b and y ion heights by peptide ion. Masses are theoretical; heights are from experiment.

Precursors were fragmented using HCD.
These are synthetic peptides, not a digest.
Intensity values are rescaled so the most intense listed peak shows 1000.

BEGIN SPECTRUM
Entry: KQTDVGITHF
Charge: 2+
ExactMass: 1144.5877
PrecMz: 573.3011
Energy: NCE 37
166.086 = 198 = y1
257.161 = 157 = b2
303.145 = 1000 = y2
358.208 = 56 = b3
404.193 = 520 = y3
473.235 = 84 = b4
517.277 = 58 = y4
572.304 = 54 = b5
574.298 = 268 = y5
629.325 = 93 = b6
673.367 = 256 = y6
742.409 = 151 = b7
788.394 = 125 = y7
843.457 = 121 = b8
889.441 = 303 = y8
1017.500 = 73 = y9
END SPECTRUM

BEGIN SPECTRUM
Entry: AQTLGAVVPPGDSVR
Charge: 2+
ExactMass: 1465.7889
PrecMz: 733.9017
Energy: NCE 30
175.119 = 24 = y1
200.103 = 117 = b2
301.151 = 118 = b3
361.219 = 63 = y3
364.190 = 8 = y7^2
414.235 = 24 = b4
471.256 = 11 = b5
533.268 = 9 = y5
542.293 = 50 = b6
630.321 = 43 = y6
641.362 = 77 = b7
727.373 = 1000 = y7
740.430 = 36 = b8
826.442 = 389 = y8
925.510 = 247 = y9
996.547 = 99 = y10
1053.569 = 374 = y11
1166.653 = 82 = y12
1267.700 = 83 = y13
END SPECTRUM

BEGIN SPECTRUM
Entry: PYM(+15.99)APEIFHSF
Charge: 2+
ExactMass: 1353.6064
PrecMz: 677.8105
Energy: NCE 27
166.086 = 1000 = y1
253.118 = 65 = y2
261.123 = 245 = b2
390.177 = 206 = y3
408.159 = 407 = b3
479.196 = 244 = b4
537.246 = 110 = y4
551.755 = 164 = b9^2
595.271 = 115 = b10^2
629.284 = 128 = y10^2
818.375 = 130 = b7
876.425 = 614 = y7
947.462 = 386 = y8
965.444 = 187 = b8
1094.498 = 329 = y9
1257.561 = 131 = y10
END SPECTRUM

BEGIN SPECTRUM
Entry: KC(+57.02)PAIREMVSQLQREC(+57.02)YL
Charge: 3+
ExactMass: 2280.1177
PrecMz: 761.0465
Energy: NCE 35
132.102 = 34 = y1
289.133 = 138 = b2
295.165 = 34 = y2
740.340 = 33 = y5
856.416 = 31 = y13^2
868.398 = 73 = y6
912.958 = 24 = y14^2
948.477 = 40 = y15^2
981.482 = 50 = y7
997.003 = 1000 = y16^2
1077.019 = 258 = y17^2
1196.573 = 53 = y9
END SPECTRUM

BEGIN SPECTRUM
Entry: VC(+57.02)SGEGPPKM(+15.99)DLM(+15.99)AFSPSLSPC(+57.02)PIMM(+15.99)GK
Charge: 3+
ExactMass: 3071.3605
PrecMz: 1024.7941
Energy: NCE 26
147.113 = 61 = y1
204.134 = 95 = y2
260.106 = 213 = b2
347.138 = 66 = b3
351.170 = 82 = y3
404.160 = 37 = b4
475.219 = 166 = y8^2
482.210 = 208 = y4
518.735 = 56 = y9^2
533.202 = 120 = b5
590.224 = 98 = b6
667.319 = 476 = y12^2
692.347 = 383 = y6
710.835 = 162 = y13^2
717.807 = 154 = b13^2
753.325 = 245 = b14^2
826.859 = 119 = b15^2
852.378 = 131 = y7
870.375 = 215 = b16^2
912.424 = 47 = b9
949.430 = 1000 = y8
962.418 = 52 = b18^2
1007.461 = 151 = y18^2
1036.462 = 558 = y9
1149.547 = 109 = y10
1236.578 = 106 = y11
1287.571 = 83 = b12
1333.631 = 849 = y12
1420.663 = 290 = y13
END SPECTRUM

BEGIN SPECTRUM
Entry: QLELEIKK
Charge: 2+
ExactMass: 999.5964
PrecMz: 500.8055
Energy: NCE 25
147.113 = 479 = y1
242.150 = 290 = b2
275.208 = 269 = y2
315.713 = 23 = y5^2
371.193 = 97 = b3
380.234 = 133 = y6^2
388.292 = 323 = y3
427.753 = 55 = b7^2
436.776 = 83 = y7^2
484.277 = 38 = b4
517.334 = 380 = y4
613.319 = 67 = b5
630.419 = 429 = y5
726.403 = 44 = b6
759.461 = 1000 = y6
854.498 = 67 = b7
872.545 = 153 = y7
END SPECTRUM

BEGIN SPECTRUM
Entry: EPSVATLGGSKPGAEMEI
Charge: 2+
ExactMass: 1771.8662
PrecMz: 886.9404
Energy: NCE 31
132.102 = 34 = y1
227.103 = 70 = b2
314.135 = 70 = b3
413.203 = 43 = b4
484.240 = 158 = b5
585.288 = 60 = b6
746.339 = 1000 = y7
874.434 = 168 = y8
899.447 = 35 = b10
961.466 = 69 = y9
1018.487 = 169 = y10
1027.542 = 35 = b11
1075.509 = 887 = y11
1188.593 = 364 = y12
1289.641 = 467 = y13
1360.678 = 417 = y14
1546.778 = 43 = y16
END SPECTRUM

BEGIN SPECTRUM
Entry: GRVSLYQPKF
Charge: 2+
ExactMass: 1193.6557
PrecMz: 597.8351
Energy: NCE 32
166.086 = 19 = y1
214.130 = 23 = b2
257.161 = 2 = b5^2
294.181 = 108 = y2
313.198 = 11 = b3
338.692 = 53 = b6^2
391.234 = 345 = y3
400.230 = 20 = b4
402.722 = 30 = b7^2
451.248 = 13 = b8^2
513.314 = 168 = b5
515.296 = 7 = b9^2
519.293 = 8 = y4
676.378 = 342 = b6
682.356 = 8 = y5
795.440 = 4 = y6
804.436 = 1000 = b7
882.472 = 11 = y7
901.489 = 6 = b8
981.540 = 8 = y8
1029.584 = 10 = b9
END SPECTRUM

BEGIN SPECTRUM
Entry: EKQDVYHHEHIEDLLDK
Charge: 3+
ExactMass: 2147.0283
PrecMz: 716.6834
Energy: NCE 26
147.113 = 201 = y1
258.145 = 104 = b2
262.140 = 229 = y2
375.224 = 73 = y3
386.203 = 140 = b3
488.308 = 275 = y4
491.764 = 125 = y8^2
501.230 = 83 = b4
519.244 = 68 = b8^2
556.285 = 74 = y9^2
583.765 = 128 = b9^2
600.299 = 35 = b5
603.335 = 22 = y5
624.815 = 332 = y10^2
652.294 = 118 = b10^2
693.344 = 239 = y11^2
708.836 = 106 = b11^2
732.377 = 138 = y6
774.876 = 477 = y12^2
824.410 = 285 = y13^2
830.871 = 275 = b13^2
845.461 = 133 = y7
881.923 = 607 = y14^2
887.413 = 142 = b14^2
900.421 = 121 = b7
943.955 = 126 = b15^2
945.953 = 1000 = y15^2
982.520 = 159 = y8
1001.469 = 282 = b16^2
1111.563 = 66 = y9
1166.522 = 22 = b9
END SPECTRUM